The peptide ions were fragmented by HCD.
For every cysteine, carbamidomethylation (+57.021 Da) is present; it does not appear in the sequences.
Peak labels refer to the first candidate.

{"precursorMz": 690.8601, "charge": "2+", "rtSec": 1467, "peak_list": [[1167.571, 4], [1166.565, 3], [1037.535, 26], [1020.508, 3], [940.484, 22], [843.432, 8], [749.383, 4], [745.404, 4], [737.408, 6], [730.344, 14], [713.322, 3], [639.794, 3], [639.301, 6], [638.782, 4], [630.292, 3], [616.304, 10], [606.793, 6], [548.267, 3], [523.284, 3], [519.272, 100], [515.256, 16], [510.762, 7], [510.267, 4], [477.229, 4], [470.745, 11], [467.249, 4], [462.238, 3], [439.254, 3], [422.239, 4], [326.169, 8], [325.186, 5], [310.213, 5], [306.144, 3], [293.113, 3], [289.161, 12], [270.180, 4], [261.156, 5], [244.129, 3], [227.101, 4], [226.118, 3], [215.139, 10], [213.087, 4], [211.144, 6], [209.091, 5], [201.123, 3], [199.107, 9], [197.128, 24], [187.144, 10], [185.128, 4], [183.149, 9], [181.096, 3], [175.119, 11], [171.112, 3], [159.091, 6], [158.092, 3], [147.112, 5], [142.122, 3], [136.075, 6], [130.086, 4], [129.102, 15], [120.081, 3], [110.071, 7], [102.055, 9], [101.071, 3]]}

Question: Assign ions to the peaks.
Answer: y1 +R 175.119 | y2 +N 289.161 | y4 +PE 515.256 | y5 +T 616.304 | y6 +N 730.344 | y7 +L 843.432 | y8 +P 940.484 | y8++ 470.745 | y9 +P 1037.535 | y9++ 519.272 | b2 +LT 215.139 | y1-NH3 158.092 | y6-NH3 713.322 | y9-NH3 1020.508 | y9-H2O++ 510.267 | y9-NH3++ 510.762 | b2-H2O 197.128 | b3-H2O 326.169 | a2 187.144 | int. TP-CO 171.112 | int. TP-H2O 181.096 | int. PL-CO 183.149 | int. TP 199.107 | int. EP-H2O 209.091 | int. PL 211.144 | int. EP 227.101 | int. PLN 325.186 | int. PPLN 422.239 | int. PPLNT 523.284 | E immonium 102.055

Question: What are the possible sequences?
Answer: LTEPPLNTPENR
ID confidence: 99%

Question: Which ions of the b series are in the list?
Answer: b2.

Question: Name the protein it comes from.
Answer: Actin-related protein 3 (ACTR3, P61158), residues 112 to 123.

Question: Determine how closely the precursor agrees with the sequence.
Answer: The calculated value is m/z 690.8595, and the resulting error is +0.8 ppm.